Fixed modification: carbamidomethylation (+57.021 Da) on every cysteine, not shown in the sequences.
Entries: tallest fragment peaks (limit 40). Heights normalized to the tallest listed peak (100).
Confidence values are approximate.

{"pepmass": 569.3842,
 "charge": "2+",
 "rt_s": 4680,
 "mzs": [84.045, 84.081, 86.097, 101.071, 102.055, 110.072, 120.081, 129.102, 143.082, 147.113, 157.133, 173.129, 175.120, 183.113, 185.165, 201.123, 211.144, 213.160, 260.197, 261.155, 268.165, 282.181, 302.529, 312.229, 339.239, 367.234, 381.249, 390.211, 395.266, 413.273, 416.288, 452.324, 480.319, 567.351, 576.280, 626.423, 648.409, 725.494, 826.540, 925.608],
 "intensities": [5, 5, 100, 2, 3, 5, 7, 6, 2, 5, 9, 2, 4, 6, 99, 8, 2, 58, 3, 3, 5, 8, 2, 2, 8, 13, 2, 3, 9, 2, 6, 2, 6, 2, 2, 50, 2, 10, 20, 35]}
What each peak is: 147.113 y1 +K | 260.197 y2 +L | 416.288 y4 +GV | 626.423 y6 +PL | 725.494 y7 +V | 826.540 y8 +T | 925.608 y9 +V | 213.160 b2 +VI | 312.229 b3 +V | 413.273 b4 +T | 129.102 y1-H2O | 395.266 b4-H2O | 185.165 a2 | 173.129 internal VT-CO | 183.113 internal VT-H2O | 201.123 internal VT | 211.144 internal PL | 268.165 internal PLG | 367.234 internal VPLG | 480.319 internal PLGVL | 84.081 Imm-K-NH3 | 86.097 Imm-L/I
Candidates, best first: {"VIVTVPLGVLK": 0.99}
Modified residues: none; Monoisotopic mass: 1136.7533 Da; Explained intensity: 87%; Backbone bonds with an ion: 7 of 10; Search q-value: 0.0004

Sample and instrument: The sample under study is from Microbacterium sp. Conditions of this sample: strain: HG3. Protein digestion was performed with trypsin. Which instrument? Q Exactive HF.